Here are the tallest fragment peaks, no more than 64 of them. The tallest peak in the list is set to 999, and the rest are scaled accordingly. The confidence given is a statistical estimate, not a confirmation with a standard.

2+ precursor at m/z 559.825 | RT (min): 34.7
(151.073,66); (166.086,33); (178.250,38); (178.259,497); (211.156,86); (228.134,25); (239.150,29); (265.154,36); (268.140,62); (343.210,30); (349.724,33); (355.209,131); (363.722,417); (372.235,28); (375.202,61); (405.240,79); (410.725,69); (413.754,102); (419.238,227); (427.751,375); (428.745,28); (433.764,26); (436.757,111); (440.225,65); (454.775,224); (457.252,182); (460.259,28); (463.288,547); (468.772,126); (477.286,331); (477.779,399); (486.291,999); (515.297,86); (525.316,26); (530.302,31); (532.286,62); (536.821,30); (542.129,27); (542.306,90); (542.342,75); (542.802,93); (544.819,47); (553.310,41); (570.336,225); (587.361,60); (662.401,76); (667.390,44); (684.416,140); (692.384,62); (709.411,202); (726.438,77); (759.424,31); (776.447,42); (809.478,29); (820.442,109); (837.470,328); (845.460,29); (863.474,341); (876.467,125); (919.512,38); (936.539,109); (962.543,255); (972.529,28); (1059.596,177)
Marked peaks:
166.09 → y1 +F
265.15 → y2 +V
662.40 → y5 +IRQ
776.45 → y6 +N
863.47 → y7 +S
962.54 → y8 +V
343.21 → b3 +RVS
457.25 → b4 +N
570.34 → b5 +I
726.44 → b6 +R
363.72 → b6(2+)
427.75 → b7(2+) +Q
477.29 → b8(2+) +V
375.20 → y3-H2O
532.29 → y4-NH3
845.46 → y7-H2O
239.15 → b2-NH3
440.23 → b4-NH3
553.31 → b5-NH3
709.41 → b6-NH3
355.21 → b6-NH3(2+)
837.47 → b7-NH3
419.24 → b7-NH3(2+)
936.54 → b8-NH3
468.77 → b8-NH3(2+)
542.34 → a5
228.13 → internal NI
Best candidate: RVSNIRQVF
Probability correct: 0.99
PTMs: none; Elemental formula: C49H83N17O13; Monoisotopic mass: 1117.6356 Da; Bonds covered: 8 of 8; Protein match: Protein Atg16l2 (ATG16L2, Q8NAA4); Protein positions: 532-540; Species: Homo sapiens

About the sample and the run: Taxonomy: Homo sapiens. Enzyme: none (no digestion step). How were the spectra acquired? On Orbitrap Fusion Lumos, using CID.